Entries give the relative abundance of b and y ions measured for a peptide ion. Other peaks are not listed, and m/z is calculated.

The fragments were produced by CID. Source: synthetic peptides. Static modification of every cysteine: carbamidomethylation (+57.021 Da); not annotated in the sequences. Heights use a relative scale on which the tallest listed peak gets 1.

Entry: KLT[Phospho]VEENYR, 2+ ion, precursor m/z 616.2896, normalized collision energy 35
#1 242.186,0.54 [b2+]
#2 326.159,0.04 [b5++]
#3 338.182,0.07 [y2+]
#4 405.193,0.01 [y6++]
#5 423.200,0.10 [b3+]
#6 452.225,0.21 [y3+]
#7 495.700,0.01 [y7++]
#8 522.269,0.07 [b4+]
#9 552.242,0.02 [y8++]
#10 581.268,0.33 [y4+]
#11 651.311,0.07 [b5+]
#12 710.310,0.86 [y5+]
#13 780.354,0.06 [b6+]
#14 809.379,1.00 [y6+]
#15 894.397,0.05 [b7+]
#16 990.393,0.12 [y7+]
#17 1057.460,0.03 [b8+]
#18 1103.477,0.08 [y8+]

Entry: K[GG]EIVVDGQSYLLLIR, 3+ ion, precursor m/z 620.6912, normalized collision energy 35
#1 175.119,0.02 [y1+]
#2 201.147,0.46 [y3++]
#3 288.203,0.55 [y2+]
#4 314.231,0.03 [y5++]
#5 342.208,0.05 [b5++]
#6 372.188,0.11 [b2+]
#7 395.763,0.07 [y6++]
#8 399.721,0.06 [b6++]
#9 401.287,0.75 [y3+]
#10 428.232,0.04 [b7++]
#11 439.279,0.09 [y7++]
#12 485.272,0.16 [b3+]
#13 492.261,0.14 [b8++]
#14 503.308,0.12 [y8++]
#15 514.371,0.86 [y4+]
#16 531.819,0.06 [y9++]
#17 535.777,0.43 [b9++]
#18 584.340,0.24 [b4+]
#19 589.332,0.14 [y10++]
#20 627.455,0.61 [y5+]
#21 638.867,0.07 [y11++]
#22 673.851,0.68 [b11++]
#23 683.409,0.30 [b5+]
#24 688.401,0.06 [y12++]
#25 730.393,1.00 [b12++]
#26 744.943,0.04 [y13++]
#27 786.935,0.96 [b13++]
#28 790.519,0.39 [y6+]
#29 798.436,0.12 [b6+]
#30 809.464,0.14 [y14++]
#31 843.477,0.20 [b14++]
#32 855.457,0.08 [b7+]
#33 877.551,0.35 [y7+]
#34 983.516,0.07 [b8+]
#35 1005.609,0.02 [y8+]
#36 1070.548,0.05 [b9+]
#37 1233.611,0.01 [b10+]

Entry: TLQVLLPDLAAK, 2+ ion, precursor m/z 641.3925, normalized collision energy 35
#1 215.139,0.03 [b2+]
#2 218.150,0.02 [y2+]
#3 289.187,0.02 [y3+]
#4 343.198,0.14 [b3+]
#5 402.271,0.01 [y4+]
#6 442.266,0.21 [b4+]
#7 534.327,0.59 [y10++]
#8 555.350,0.41 [b5+]
#9 614.351,1.00 [y6+]
#10 668.434,0.49 [b6+]
#11 727.435,0.67 [y7+]
#12 840.519,0.52 [y8+]
#13 939.587,0.29 [y9+]
#14 993.598,0.02 [b9+]
#15 1064.635,0.03 [b10+]
#16 1067.646,0.09 [y10+]
#17 1135.672,0.05 [b11+]

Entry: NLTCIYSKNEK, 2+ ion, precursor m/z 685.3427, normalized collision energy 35
#1 228.134,0.21 [b2+]
#2 276.155,0.07 [y2+]
#3 329.182,0.14 [b3+]
#4 384.698,0.04 [y6++]
#5 390.198,0.19 [y3+]
#6 441.240,0.04 [y7++]
#7 489.213,0.09 [b4+]
#8 518.293,0.18 [y4+]
#9 521.255,0.19 [y8++]
#10 547.769,0.04 [b9++]
#11 571.779,1.00 [y9++]
#12 602.297,0.16 [b5+]
#13 605.325,0.49 [y5+]
#14 612.290,0.12 [b10++]
#15 628.321,0.46 [y10++]
#16 765.360,0.09 [b6+]
#17 768.389,0.91 [y6+]
#18 852.392,0.09 [b7+]
#19 881.473,0.47 [y7+]
#20 980.487,0.07 [b8+]
#21 1041.503,0.81 [y8+]
#22 1094.530,0.07 [b9+]
#23 1142.551,0.81 [y9+]
#24 1223.573,0.28 [b10+]

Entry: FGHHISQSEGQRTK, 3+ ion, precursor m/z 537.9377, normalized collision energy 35
#1 295.174,0.04 [y5++]
#2 342.156,0.04 [b3+]
#3 403.212,0.03 [y7++]
#4 404.262,0.04 [y3+]
#5 447.714,0.04 [b8++]
#6 479.215,0.04 [b4+]
#7 510.757,0.16 [y9++]
#8 512.236,0.13 [b9++]
#9 532.320,1.00 [y4+]
#10 567.299,0.14 [y10++]
#11 589.342,0.12 [y5+]
#12 592.299,0.04 [b5+]
#13 635.829,0.48 [y11++]
#14 679.331,0.01 [b6+]
#15 704.358,0.04 [y12++]
#16 718.384,0.04 [y6+]
#17 733.350,0.17 [b13++]
#18 805.416,0.06 [y7+]
#19 807.390,0.03 [b7+]

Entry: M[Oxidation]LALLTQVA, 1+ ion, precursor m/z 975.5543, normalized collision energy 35
#1 332.164,0.03 [b3+]
#2 445.248,0.05 [b4+]
#3 531.314,0.02 [y5+]
#4 558.332,0.14 [b5+]
#5 644.398,0.03 [y6+]
#6 659.380,0.10 [b6+]
#7 715.435,0.02 [y7+]
#8 787.438,0.28 [b7+]
#9 886.507,1.00 [b8+]

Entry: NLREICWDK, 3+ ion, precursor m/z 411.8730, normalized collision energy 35
#1 147.113,0.02 [y1+]
#2 228.134,0.13 [b2+]
#3 257.143,0.01 [b4++]
#4 262.140,0.04 [y2+]
#5 304.628,0.12 [y4++]
#6 313.685,0.08 [b5++]
#7 361.171,0.03 [y5++]
#8 384.235,0.03 [b3+]
#9 393.700,0.09 [b6++]
#10 448.219,0.30 [y3+]
#11 486.740,0.01 [b7++]
#12 503.742,1.00 [y7++]
#13 513.278,0.07 [b4+]
#14 544.253,0.03 [b8++]
#15 560.284,0.33 [y8++]
#16 608.250,0.36 [y4+]
#17 626.362,0.05 [b5+]

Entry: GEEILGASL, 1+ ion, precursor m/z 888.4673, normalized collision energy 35
#1 316.114,0.02 [b3+]
#2 429.198,0.06 [b4+]
#3 460.277,0.12 [y5+]
#4 542.282,0.18 [b5+]
#5 573.361,0.04 [y6+]
#6 599.304,0.09 [b6+]
#7 670.341,1.00 [b7+]
#8 702.403,0.03 [y7+]
#9 757.373,0.73 [b8+]

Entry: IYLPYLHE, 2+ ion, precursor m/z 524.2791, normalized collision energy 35
#1 277.155,0.68 [b2+]
#2 285.119,0.02 [y2+]
#3 386.205,0.12 [y6++]
#4 390.239,0.36 [b3+]
#5 450.753,0.02 [b7++]
#6 467.737,0.01 [y7++]
#7 561.267,0.01 [y4+]
#8 658.320,1.00 [y5+]
#9 771.404,0.79 [y6+]
#10 934.467,0.04 [y7+]

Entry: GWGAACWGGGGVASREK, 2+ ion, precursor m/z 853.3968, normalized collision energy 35
#1 244.108,0.01 [b2+]
#2 301.130,0.05 [b3+]
#3 372.167,0.06 [b4+]
#4 402.222,0.01 [y8++]
#5 430.733,0.02 [y9++]
#6 432.257,0.05 [y3+]
#7 443.204,0.08 [b5+]
#8 519.289,0.21 [y4+]
#9 552.283,0.04 [y11++]
#10 590.326,0.29 [y5+]
#11 603.234,0.09 [b6+]
#12 632.299,0.17 [y12++]
#13 667.817,0.28 [y13++]
#14 689.394,0.08 [y6+]
#15 703.336,0.25 [y14++]
#16 715.823,0.03 [b15++]
#17 731.846,1.00 [y15++]
#18 746.416,0.15 [y7+]
#19 780.344,0.07 [b16++]
#20 789.314,0.36 [b7+]
#21 803.437,0.17 [y8+]
#22 824.886,0.18 [y16++]
#23 846.335,0.04 [b8+]
#24 860.458,0.19 [y9+]
#25 903.357,0.02 [b9+]
#26 917.480,0.90 [y10+]
#27 960.378,0.03 [b10+]
#28 1017.400,0.02 [b11+]
#29 1103.559,0.60 [y11+]
#30 1116.468,0.08 [b12+]
#31 1187.505,0.08 [b13+]
#32 1263.590,0.42 [y12+]
#33 1274.537,0.03 [b14+]
#34 1334.627,0.26 [y13+]
#35 1405.664,0.05 [y14+]
#36 1430.638,0.05 [b15+]
#37 1462.686,0.11 [y15+]
#38 1559.681,0.06 [b16+]

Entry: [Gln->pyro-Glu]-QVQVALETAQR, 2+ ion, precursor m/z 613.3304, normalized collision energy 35
#1 175.119,0.01 [y1+]
#2 303.178,0.10 [y2+]
#3 339.166,0.16 [b3+]
#4 359.198,0.04 [y6++]
#5 374.215,0.11 [y3+]
#6 438.235,0.23 [b4+]
#7 475.262,0.26 [y4+]
#8 508.280,0.07 [y9++]
#9 509.272,0.53 [b5+]
#10 604.305,1.00 [y5+]
#11 622.356,0.14 [b6+]
#12 717.389,0.26 [y6+]
#13 751.398,0.16 [b7+]
#14 788.426,0.25 [y7+]
#15 852.446,0.09 [b8+]
#16 887.495,0.03 [y8+]
#17 923.483,0.06 [b9+]
#18 1051.542,0.01 [b10+]

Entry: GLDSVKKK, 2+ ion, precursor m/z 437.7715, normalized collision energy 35
#1 147.113,0.26 [y1+]
#2 171.113,0.46 [b2+]
#3 275.208,0.26 [y2+]
#4 286.140,0.46 [b3+]
#5 295.205,0.21 [y5++]
#6 352.719,0.69 [y6++]
#7 373.172,0.23 [b4+]
#8 403.303,0.23 [y3+]
#9 409.261,0.23 [y7++]
#10 472.240,0.23 [b5+]
#11 502.371,0.21 [y4+]
#12 589.403,0.59 [y5+]
#13 600.335,0.13 [b6+]
#14 704.430,1.00 [y6+]
#15 728.430,0.90 [b7+]

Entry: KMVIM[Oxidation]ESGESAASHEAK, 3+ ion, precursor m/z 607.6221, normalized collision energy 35
#1 218.150,0.13 [y2+]
#2 260.143,0.03 [b2+]
#3 286.145,0.02 [y5++]
#4 321.664,0.04 [y6++]
#5 347.193,0.03 [y3+]
#6 357.182,0.04 [y7++]
#7 359.211,0.07 [b3+]
#8 400.698,0.19 [y8++]
#9 418.206,0.02 [b7++]
#10 446.717,0.01 [b8++]
#11 472.295,0.11 [b4+]
#12 484.251,0.12 [y4+]
#13 493.731,0.06 [y10++]
#14 511.238,0.04 [b9++]
#15 537.247,0.14 [y11++]
#16 554.754,0.10 [b10++]
#17 571.283,0.35 [y5+]
#18 590.273,0.29 [b11++]
#19 601.768,0.25 [y12++]
#20 619.331,0.06 [b5+]
#21 625.791,0.04 [b12++]
#22 642.321,0.47 [y6+]
#23 669.307,0.02 [b13++]
#24 675.286,0.08 [y13++]
#25 713.358,0.24 [y7+]
#26 731.828,0.25 [y14++]
#27 737.837,0.07 [b14++]
#28 748.373,0.10 [b6+]
#29 781.362,0.42 [y15++]
#30 800.390,0.34 [y8+]
#31 802.358,0.68 [b15++]
#32 835.405,0.07 [b7+]
#33 837.877,0.32 [b16++]
#34 846.882,1.00 [y16++]
#35 892.427,0.08 [b8+]
#36 929.432,0.06 [y9+]
#37 986.454,0.06 [y10+]
#38 1021.469,0.13 [b9+]
#39 1073.486,0.03 [y11+]
#40 1108.501,0.04 [b10+]
#41 1179.538,0.01 [b11+]
#42 1202.528,0.02 [y12+]

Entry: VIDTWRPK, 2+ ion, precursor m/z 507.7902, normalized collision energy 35
#1 213.160,0.16 [b2+]
#2 244.166,0.06 [y2+]
#3 328.187,0.10 [b3+]
#4 344.200,0.05 [y5++]
#5 400.267,0.09 [y3+]
#6 401.714,0.33 [y6++]
#7 429.234,0.04 [b4+]
#8 434.737,0.04 [b7++]
#9 458.256,0.24 [y7++]
#10 586.346,0.16 [y4+]
#11 615.314,0.01 [b5+]
#12 687.394,0.25 [y5+]
#13 771.415,0.14 [b6+]
#14 802.421,1.00 [y6+]
#15 915.505,0.03 [y7+]